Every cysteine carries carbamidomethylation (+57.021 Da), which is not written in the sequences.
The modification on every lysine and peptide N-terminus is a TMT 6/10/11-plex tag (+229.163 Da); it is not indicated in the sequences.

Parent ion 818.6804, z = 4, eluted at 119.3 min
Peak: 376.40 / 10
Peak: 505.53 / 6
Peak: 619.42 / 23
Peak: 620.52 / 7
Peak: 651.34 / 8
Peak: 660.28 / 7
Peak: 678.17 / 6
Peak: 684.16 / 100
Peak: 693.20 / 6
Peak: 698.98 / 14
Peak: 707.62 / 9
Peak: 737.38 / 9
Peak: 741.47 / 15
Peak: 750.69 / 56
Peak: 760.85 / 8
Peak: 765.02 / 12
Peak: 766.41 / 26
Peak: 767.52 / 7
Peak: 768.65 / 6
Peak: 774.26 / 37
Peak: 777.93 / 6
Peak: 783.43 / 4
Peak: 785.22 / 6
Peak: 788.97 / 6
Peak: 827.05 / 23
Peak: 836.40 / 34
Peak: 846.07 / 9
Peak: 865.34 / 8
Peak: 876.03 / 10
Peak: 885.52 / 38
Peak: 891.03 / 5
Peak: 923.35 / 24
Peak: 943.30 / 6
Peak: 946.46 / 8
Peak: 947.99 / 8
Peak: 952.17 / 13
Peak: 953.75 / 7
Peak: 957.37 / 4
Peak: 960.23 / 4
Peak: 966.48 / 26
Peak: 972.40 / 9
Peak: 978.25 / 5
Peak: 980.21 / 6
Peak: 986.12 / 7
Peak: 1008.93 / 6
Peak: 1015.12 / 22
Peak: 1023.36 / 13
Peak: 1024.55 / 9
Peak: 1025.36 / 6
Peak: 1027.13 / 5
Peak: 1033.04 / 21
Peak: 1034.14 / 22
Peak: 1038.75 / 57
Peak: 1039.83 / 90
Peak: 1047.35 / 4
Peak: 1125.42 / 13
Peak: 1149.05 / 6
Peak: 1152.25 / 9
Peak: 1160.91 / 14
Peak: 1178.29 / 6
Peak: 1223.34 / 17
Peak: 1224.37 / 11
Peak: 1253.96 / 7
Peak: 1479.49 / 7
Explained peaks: 684.16 is b13³⁺; 1038.75 is y13-H2O²⁺; 750.69 is b15³⁺; 885.52 is b18³⁺; 774.26 is b16³⁺; 836.40 is b17³⁺; 766.41 is y4; 923.35 is b19³⁺; 619.42 is y3; 1223.34 is y8; 698.98 is y13³⁺; 1160.91 is b16²⁺; 952.17 is y5; 1125.42 is b15²⁺; 1023.36 is y6; 1224.37 is y8+i; 376.40 is y1; 737.38 is b4; 846.07 is y17³⁺; 707.62 is b14³⁺; 1024.55 is y6+i; 865.34 is b5; 767.52 is y4+i; 620.52 is y3+i; 943.30 is y19³⁺; 788.97 is b11²⁺; 978.25 is b6; 1047.35 is y13²⁺
Likeliest peptide: SQYEQLAEQNRKDAEAWFNEK - near certain, 99%
Molecular formula: C136[13C]12H226N35[15N]3O45; Calculated monoisotopic mass: 3270.6878 Da; Share of listed intensity explained: 58%; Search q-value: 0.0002; Protein: Keratin, type I cytoskeletal 10 (KRT10, P13645); Species: Homo sapiens; Order taken from the database: S1-Q2, Y3-E4, A7-E8, Q9-R11, K12-D13

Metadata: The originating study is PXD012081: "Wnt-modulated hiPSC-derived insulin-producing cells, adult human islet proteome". Material from Homo sapiens was analysed. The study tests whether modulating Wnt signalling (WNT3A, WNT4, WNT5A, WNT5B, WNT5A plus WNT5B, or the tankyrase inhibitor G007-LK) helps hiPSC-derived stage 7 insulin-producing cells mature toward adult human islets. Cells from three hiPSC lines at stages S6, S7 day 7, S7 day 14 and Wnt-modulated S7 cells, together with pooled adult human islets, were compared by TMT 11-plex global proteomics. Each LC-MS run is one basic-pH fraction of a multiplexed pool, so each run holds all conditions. Conditions of this sample: run type: fraction series; material: hiPSC-derived pancreatic endocrine cells and adult pancreatic islets (mixed in TMT pool); extract: basic pH reversed-phase peptide fraction. Protein digestion was performed with trypsin. Fragmentation was carried out by CID, with Orbitrap Fusion as the instrument. Fragment masses are of low resolution, good to about 0.5 m/z.